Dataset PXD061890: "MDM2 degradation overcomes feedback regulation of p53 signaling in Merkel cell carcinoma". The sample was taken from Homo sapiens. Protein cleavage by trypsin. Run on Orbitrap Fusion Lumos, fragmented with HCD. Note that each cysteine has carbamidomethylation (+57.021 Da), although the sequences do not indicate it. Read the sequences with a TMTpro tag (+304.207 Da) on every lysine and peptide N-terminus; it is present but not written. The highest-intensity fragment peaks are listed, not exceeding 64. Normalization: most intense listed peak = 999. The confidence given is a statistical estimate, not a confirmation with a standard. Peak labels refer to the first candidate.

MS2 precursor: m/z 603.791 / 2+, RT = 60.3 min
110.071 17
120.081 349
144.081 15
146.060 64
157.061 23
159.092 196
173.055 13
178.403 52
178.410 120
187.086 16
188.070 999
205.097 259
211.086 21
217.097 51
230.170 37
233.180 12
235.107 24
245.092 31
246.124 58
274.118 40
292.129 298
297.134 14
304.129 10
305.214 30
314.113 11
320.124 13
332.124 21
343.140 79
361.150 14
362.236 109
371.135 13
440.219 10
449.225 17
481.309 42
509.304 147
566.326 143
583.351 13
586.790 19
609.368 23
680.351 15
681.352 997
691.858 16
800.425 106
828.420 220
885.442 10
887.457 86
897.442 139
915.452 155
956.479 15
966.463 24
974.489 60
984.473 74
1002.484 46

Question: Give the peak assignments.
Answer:
- 205.097: y1 +W
- 292.129: y2 +S
- 362.236: b1 +G
- 509.304: b2 +F
- 566.326: b3 +G
- 681.352: b4 +D
- 828.420: b5 +F
- 915.452: b6 +S
- 1002.484: b7 +S
- 187.086: y1-18
- 274.118: y2-18
- 361.150: y3-18
- 897.442: b6-18
- 984.473: b7-18
- 481.309: a2
- 800.425: a5
- 887.457: a6
- 974.489: a7
- 173.055: internal GD
- 217.097: internal FS-18
- 235.107: internal FS
- 320.124: internal FGD
- 120.081: Imm-F
- 159.092: Imm-W
- 305.214: tag ion

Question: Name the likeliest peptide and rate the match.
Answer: GFGDFSSW (99%)

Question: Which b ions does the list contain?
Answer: b1, b2, b3, b4, b5, b6 and b7.